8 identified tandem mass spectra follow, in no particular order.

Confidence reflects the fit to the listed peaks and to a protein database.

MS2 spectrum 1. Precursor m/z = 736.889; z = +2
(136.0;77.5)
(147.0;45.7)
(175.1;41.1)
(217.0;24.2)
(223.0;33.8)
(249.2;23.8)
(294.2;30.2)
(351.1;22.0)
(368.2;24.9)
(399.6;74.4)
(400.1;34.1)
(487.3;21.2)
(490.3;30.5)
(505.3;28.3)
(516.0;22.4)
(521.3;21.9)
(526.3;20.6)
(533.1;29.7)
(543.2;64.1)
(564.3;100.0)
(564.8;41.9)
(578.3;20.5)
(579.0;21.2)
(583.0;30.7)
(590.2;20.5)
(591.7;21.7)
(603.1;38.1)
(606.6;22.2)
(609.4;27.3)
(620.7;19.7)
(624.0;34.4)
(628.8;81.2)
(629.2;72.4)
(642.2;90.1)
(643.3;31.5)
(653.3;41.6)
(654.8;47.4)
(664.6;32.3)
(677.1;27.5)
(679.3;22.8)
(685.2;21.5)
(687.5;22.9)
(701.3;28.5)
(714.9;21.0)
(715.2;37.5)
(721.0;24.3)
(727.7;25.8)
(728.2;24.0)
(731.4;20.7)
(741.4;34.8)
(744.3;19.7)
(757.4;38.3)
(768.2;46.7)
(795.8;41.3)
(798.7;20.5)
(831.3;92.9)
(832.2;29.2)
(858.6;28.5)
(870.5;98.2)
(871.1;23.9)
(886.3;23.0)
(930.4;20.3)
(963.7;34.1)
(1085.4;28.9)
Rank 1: TDETRLDVPGITR (almost certain)
Mods: none
From protein: Small ribosomal subunit protein bS16 (rpsP, Q111T6)
Location: 43-55
Organism: Trichodesmium erythraeum
Order not shown by the fragments: T1-D2, T4-R5, P9-T12
Annotation:
y1 175.1
b2 217.0
y5-NH3 526.3
y5 543.2
y10++ 564.3
b5 603.1
y11++ 628.8
y6 642.2
y6 isotope 643.3
p-H2O++ 727.7
y7 757.4
b7 831.3
b7 isotope 832.2
y8 870.5
b8 930.4

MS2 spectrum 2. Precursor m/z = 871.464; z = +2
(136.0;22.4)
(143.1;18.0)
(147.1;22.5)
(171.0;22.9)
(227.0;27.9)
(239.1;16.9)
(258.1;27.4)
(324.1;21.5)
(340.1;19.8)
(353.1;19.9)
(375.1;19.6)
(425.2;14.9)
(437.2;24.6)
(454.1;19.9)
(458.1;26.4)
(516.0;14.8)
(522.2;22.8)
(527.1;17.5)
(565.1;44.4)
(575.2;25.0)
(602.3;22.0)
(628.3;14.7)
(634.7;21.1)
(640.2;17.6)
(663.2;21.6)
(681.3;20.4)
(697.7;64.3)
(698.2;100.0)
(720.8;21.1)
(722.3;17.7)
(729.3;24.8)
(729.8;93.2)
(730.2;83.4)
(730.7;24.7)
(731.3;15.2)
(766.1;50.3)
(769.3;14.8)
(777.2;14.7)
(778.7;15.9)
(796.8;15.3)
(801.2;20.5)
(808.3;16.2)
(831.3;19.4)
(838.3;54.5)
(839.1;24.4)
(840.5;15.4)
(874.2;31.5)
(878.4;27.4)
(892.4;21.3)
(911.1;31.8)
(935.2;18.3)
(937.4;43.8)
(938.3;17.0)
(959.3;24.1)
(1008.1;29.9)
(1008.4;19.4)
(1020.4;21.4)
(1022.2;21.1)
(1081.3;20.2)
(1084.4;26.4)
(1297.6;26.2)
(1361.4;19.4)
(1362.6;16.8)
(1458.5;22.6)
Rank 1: GLLPPELQSWVM(ox)VEK (almost certain)
Mods: oxidation on M12
From protein: DUF3318 domain-containing protein (Tery_1525, Q115L6)
Location: 34-48
Organism: Trichodesmium erythraeum
Order not shown by the fragments: G1-L2, P5-V11, V13-E14
Annotation:
a2 143.1
y1 147.1
b2 171.0
y2-H2O 258.1
a4 353.1
y3 375.1
y4 522.2
y11++ 681.3
y12++ 729.8
b8-NH3 831.3
y11 1361.4
y11 isotope 1362.6
y12 1458.5

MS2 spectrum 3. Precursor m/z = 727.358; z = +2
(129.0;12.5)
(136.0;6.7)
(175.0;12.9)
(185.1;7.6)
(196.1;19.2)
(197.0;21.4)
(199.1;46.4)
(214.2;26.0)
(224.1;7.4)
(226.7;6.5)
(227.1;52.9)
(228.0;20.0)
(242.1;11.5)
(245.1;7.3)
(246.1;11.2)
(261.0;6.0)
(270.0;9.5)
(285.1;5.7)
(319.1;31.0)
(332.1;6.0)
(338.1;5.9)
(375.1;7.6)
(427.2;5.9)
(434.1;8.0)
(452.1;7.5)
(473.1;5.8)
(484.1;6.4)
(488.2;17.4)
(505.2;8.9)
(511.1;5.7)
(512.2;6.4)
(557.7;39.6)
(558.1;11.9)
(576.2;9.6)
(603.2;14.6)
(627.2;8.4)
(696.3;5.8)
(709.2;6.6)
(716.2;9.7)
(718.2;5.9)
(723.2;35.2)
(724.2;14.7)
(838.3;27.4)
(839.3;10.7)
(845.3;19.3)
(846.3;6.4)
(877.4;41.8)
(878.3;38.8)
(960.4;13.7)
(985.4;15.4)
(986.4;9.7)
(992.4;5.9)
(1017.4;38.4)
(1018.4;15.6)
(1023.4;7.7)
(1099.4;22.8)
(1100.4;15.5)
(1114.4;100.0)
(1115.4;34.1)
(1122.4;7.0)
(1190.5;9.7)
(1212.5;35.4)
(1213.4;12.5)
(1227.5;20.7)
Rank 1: QILNFDFAADGSR (almost certain)
Mods: none
From protein: ATP-grasp domain-containing protein (Tery_2975, Q110E1)
Location: 199-211
Organism: Trichodesmium erythraeum
Order not shown by the fragments: Q1-I2, G11-S12
Annotation:
y1 175.0
a2 214.2
b2-H2O 224.1
b2 242.1
y2-NH3 245.1
y3 319.1
b3-NH3 338.1
y4 434.1
b4-NH3 452.1
y9-H2O++ 484.1
y5-NH3 488.2
y5 505.2
y6-H2O 558.1
y6 576.2
p-H2O++ 718.2
y7 723.2
y7 isotope 724.2
y8 838.3
y8 isotope 839.3
y9 985.4
y9 isotope 986.4
a9 992.4
y10 1099.4
y10 isotope 1100.4
y11 1212.5
y11 isotope 1213.4

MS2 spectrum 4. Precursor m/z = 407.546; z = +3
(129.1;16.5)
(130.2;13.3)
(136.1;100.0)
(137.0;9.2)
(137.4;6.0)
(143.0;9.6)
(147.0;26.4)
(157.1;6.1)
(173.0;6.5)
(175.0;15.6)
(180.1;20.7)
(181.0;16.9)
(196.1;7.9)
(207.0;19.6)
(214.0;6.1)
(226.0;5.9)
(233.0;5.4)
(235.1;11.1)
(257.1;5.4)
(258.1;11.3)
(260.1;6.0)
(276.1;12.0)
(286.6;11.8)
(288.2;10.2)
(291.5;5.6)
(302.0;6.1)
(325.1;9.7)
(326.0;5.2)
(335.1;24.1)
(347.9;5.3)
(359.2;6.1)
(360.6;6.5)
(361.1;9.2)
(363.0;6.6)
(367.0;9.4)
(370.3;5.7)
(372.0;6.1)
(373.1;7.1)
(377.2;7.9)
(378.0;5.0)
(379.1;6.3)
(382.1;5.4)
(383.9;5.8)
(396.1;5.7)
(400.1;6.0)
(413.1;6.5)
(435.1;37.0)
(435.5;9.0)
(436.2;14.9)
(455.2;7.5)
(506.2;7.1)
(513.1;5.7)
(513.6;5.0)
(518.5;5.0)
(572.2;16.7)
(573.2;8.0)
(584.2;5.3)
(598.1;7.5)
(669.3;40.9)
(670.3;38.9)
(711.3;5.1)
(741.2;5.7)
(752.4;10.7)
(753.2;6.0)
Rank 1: YQLM(ox)PHFLR (almost certain)
Mods: oxidation on M4
From protein: peptidylprolyl isomerase (Tery_1353, Q116A8)
Location: 24-32
Organism: Trichodesmium erythraeum
Order not shown by the fragments: Y1-M4
Annotation:
imm Y 136.1
y1-H2O 157.1
y1 175.0
y4++ 286.6
y2 288.2
b5++ 325.1
y5++ 335.1
a3 377.2
y3 435.1
y4 572.2
y4 isotope 573.2
y5 669.3

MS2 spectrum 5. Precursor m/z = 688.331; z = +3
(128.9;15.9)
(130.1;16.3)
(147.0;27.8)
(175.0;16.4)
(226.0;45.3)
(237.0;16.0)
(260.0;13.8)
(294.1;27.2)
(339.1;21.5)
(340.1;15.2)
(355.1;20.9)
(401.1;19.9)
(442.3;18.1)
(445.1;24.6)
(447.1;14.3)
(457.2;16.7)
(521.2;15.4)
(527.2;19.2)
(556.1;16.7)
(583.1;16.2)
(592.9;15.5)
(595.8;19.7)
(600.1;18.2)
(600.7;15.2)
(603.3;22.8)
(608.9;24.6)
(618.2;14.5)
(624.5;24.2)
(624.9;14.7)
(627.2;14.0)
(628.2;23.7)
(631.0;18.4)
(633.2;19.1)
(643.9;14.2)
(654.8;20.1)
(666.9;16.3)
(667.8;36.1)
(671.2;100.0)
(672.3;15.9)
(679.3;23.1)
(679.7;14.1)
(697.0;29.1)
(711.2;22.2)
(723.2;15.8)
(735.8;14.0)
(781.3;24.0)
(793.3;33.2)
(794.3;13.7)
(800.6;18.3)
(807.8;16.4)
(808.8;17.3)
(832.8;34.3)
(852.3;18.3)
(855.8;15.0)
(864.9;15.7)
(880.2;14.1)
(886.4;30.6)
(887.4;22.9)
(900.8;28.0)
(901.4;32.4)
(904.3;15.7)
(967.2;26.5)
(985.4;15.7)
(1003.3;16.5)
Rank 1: SSPQELC(cam)M(ox)EVSKPEGQIK (almost certain)
Mods: carbamidomethylation on C7 and oxidation on M8
From protein: Phosphoglycerate mutase (Tery_2181, Q113B2)
Location: 113-130
Organism: Trichodesmium erythraeum
Order not shown by the fragments: P3-Q4, E5-L6, C7-E9, S11-K12, P13-E14, G15-Q16
Annotation:
y1 147.0
b2 175.0
y2 260.0
y4 445.1
y6 671.2
y6 isotope 672.3
b12++ 697.0
y12++ 711.2
y14++ 832.8
y8 886.4
y9 985.4

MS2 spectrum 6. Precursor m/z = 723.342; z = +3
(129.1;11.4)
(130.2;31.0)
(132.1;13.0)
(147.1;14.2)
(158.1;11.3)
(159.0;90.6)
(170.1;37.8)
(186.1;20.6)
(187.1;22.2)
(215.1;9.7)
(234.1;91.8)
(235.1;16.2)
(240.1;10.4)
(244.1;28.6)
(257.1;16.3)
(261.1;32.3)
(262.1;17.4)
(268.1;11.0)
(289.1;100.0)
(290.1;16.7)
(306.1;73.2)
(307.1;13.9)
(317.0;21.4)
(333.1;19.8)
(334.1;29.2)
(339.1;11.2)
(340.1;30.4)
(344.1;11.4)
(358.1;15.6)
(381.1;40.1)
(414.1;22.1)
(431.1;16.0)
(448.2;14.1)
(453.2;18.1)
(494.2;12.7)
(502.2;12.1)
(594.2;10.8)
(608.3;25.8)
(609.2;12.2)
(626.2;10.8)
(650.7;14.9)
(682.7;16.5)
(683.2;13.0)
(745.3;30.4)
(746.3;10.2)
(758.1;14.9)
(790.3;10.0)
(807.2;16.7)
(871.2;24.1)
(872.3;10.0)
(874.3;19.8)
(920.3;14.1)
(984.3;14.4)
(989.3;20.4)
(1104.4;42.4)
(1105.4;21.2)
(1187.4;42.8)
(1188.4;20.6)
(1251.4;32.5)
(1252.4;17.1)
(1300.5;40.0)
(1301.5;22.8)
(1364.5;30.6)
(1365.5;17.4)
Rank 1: WFNAATILM(ox)DDEHNIFSK (almost certain)
Mods: oxidation on M9
From protein: Ethyl tert-butyl ether degradation EthD (Tery_5021, Q10UZ1)
Location: 107-124
Organism: Trichodesmium erythraeum
Order not shown by the fragments: W1-F2, T6-I7
Annotation:
y1-H2O 129.1
y1 147.1
imm W 159.0
y2 234.1
a2 306.1
b2 334.1
y3 381.1
b3-NH3 431.1
b3 448.2
y4 494.2
b4-NH3 502.2
y5 608.3
y5 isotope 609.2
y10++ 626.2
y11++ 682.7
y6 745.3
y6 isotope 746.3
y13++ 790.3
y7 874.3
y8 989.3
y9 1104.4
y9 isotope 1105.4
y10 1251.4
y10 isotope 1252.4
y11 1364.5
y11 isotope 1365.5

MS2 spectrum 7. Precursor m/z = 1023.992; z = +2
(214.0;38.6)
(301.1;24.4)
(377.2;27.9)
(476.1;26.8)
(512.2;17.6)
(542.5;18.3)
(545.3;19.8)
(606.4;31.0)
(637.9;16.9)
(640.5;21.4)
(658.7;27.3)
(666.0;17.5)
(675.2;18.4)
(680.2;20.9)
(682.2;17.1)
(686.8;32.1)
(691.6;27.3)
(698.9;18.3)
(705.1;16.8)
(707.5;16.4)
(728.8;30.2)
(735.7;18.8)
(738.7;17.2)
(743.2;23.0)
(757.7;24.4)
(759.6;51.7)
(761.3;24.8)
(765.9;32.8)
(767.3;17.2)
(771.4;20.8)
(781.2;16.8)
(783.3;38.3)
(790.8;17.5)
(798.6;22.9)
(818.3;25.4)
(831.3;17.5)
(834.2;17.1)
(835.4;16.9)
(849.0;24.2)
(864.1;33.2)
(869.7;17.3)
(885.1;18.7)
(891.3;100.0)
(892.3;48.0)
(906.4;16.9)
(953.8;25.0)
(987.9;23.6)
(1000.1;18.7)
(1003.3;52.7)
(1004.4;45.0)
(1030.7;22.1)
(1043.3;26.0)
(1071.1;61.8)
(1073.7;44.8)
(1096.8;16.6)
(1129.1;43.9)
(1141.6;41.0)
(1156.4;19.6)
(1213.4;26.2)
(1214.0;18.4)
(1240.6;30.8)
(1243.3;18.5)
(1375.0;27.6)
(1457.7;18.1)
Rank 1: VNYTIEDAHIGSSLEQDR (highly likely)
Mods: none
From protein: DNA-directed RNA polymerase subunit alpha (rpoA, Q110D1)
Location: 176-193
Organism: Trichodesmium erythraeum
Order not shown by the fragments: V1-N2, T4-I5, E6-A8, S12-R18
Annotation:
b2 214.0
b3 377.2
y13++ 728.8
b7-NH3 818.3
y7 834.2
y8 891.3
y8 isotope 892.3
b8 906.4
y9 1004.4
b9 1043.3
y10 1141.6
b10 1156.4
b11 1213.4

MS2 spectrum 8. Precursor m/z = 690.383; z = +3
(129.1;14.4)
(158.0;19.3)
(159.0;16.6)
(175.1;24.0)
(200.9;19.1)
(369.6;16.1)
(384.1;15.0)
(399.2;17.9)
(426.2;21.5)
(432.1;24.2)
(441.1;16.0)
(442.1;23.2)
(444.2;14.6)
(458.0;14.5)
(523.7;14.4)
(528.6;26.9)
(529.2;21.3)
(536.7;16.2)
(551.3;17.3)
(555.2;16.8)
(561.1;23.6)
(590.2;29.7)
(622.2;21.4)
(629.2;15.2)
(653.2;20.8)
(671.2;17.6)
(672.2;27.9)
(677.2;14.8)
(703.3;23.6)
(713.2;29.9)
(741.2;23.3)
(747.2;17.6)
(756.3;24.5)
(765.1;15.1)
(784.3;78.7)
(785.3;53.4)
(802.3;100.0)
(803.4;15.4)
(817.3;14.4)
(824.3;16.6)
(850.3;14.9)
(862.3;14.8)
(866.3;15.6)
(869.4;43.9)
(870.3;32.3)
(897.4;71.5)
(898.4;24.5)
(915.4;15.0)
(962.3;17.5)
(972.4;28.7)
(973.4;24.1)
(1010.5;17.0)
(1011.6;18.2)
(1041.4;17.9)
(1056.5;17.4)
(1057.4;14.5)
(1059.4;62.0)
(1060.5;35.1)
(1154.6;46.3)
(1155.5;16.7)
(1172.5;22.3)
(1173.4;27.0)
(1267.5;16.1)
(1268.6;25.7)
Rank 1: LRDGQTLIISGIIQEQER (almost certain)
Mods: none
From protein: Type II and III secretion system protein (Tery_1609, Q115D6)
Location: 714-731
Organism: Trichodesmium erythraeum
Order not shown by the fragments: L1-G4, Q5-L7, I13-Q14, Q16-E17
Annotation:
y1-NH3 158.0
y1 175.1
y3 432.1
b4 442.1
y4 561.1
b6-H2O 653.2
b6 or y5-H2O 671.2
y5-NH3 672.2
b7 784.3
y6 802.3
y6 isotope 803.4
a8 869.4
b8 897.4
y7 915.4
y8 972.4
b9 1010.5
y9 1059.4
y9 isotope 1060.5
b11 1154.6
b11 isotope 1155.5
y10 1172.5
b12 1267.5
y11-NH3 1268.6

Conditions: The biological source of the sample is Trichodesmium erythraeum IMS101. Trichodesmium erythraeum IMS101 was grown under replete, iron-limited, phosphorus-limited and Fe/P co-limited conditions. Cell lines had been selected under 380 or 750 ppm CO2 for about 7 years. The study compares label-free proteomes across nutrient and CO2 treatments with three biological replicates each. Recorded for this sample: strain: IMS101. Cleavage enzyme: trypsin. The mass spectrometer used for acquisition was Orbitrap Fusion. The fragment scans are low resolution (about ±0.5 m/z).